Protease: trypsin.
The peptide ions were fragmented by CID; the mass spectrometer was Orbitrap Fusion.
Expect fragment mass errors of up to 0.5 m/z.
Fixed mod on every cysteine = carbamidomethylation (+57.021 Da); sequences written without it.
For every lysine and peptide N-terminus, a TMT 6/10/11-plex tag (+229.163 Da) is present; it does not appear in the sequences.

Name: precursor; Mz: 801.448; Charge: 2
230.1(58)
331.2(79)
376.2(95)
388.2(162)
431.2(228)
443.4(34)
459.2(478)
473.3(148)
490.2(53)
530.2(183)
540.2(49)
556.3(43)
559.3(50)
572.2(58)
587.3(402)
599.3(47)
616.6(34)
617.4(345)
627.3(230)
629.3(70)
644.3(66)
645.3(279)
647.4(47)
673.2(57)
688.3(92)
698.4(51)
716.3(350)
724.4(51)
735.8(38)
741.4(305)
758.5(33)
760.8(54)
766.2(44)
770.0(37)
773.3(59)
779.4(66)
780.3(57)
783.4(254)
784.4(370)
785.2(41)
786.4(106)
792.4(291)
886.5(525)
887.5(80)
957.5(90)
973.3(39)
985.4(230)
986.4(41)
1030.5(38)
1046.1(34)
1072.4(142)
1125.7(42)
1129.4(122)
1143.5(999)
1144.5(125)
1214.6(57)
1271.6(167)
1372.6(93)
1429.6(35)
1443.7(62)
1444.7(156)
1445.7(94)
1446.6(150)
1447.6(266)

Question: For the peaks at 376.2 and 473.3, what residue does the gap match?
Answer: A difference of 97.1 is observed; it matches proline (P), residue mass 97.1.

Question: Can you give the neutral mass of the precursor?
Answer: Using (m/z − 1.00728) × 2, the mass is 1600.881 Da.

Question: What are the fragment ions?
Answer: b6 at 886.5, y5 at 716.3, y4 at 617.4, p-H2O²⁺ at 792.4, b7 at 985.4, b4-NH3 at 627.3, y3 or b3 at 530.2, y2 at 473.3, b8 or y8 at 1072.4, b9 or y9 at 1129.4, y1 at 376.2, b6 M+1 at 887.5, b4 at 644.3, b5 at 773.3, y5-H2O at 698.4, y4-H2O at 599.3, y9-H2O²⁺ at 556.3, b7 M+1 at 986.4

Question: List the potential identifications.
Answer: QDGNEIVSGPK
Chance of being right: 0.99
Also possible: n/a